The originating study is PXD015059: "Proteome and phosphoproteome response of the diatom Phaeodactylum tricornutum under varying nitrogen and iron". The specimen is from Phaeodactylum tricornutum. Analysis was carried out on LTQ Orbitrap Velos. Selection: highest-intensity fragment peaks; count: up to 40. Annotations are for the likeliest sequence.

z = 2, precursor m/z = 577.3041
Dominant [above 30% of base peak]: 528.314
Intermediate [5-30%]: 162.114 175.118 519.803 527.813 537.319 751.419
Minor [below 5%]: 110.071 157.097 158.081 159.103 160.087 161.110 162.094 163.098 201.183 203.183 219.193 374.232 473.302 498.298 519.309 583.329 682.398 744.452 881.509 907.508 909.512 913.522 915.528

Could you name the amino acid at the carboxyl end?
R, that is, arginine.

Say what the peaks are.
528.314 → parent-H3PO4++
175.118 → y1
583.329 → y5
682.398 → y6
744.452 → b5-H3PO4
881.509 → b6-H3PO4
110.071 → immonium H
473.302 → b2-H3PO4

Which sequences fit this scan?
[+304.2054]-S[+79.9663]VTLGHR (0.99)